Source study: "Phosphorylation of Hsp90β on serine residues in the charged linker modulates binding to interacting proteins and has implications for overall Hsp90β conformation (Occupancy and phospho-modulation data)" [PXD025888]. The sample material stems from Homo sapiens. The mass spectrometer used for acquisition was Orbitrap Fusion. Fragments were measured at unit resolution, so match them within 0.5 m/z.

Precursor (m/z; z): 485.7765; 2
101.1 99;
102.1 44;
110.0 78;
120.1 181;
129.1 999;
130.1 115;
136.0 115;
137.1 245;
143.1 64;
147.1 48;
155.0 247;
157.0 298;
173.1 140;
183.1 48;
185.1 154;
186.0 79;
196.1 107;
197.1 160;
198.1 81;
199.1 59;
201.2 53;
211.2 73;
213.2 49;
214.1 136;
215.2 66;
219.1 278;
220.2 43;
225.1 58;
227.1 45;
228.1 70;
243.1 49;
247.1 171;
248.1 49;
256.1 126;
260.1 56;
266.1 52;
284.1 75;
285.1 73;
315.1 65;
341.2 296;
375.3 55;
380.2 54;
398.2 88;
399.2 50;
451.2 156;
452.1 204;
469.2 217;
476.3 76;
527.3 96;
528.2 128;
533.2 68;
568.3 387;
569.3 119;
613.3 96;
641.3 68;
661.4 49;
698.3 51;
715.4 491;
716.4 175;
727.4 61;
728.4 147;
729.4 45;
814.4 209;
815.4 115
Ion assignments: {"155.0": "y(1)", "284.1": "y(2)", "341.2": "y(3)", "469.2": "y(4)", "568.3": "y(5)", "715.4": "y(6)", "814.4": "y(7)", "157.0": "b(2)", "256.1": "b(3)", "137.1": "y(1)-H2O", "266.1": "y(2)-H2O", "451.2": "y(4)-H2O", "698.3": "y(6)-NH3", "613.3": "b(6)-NH3", "129.1": "a(2)", "228.1": "a(3)", "120.1": "imm(F)", "569.3": "y(5)+i", "716.4": "y(6)+i", "815.4": "y(7)+i"}
Possible peptides:
- GVVFVQGEK[Label:13C(6)15N(2)] | 0.99
Modified residues: a heavy SILAC label on K9; Molecular formula: C38[13C]6H71N9[15N]2O13; Calculated mass: 969.5375 Da; Precursor error: +1.0 ppm; Backbone bonds with an ion: 7 of 8; Measured neutral mass: 969.538 Da; Order taken from the database: G1-V2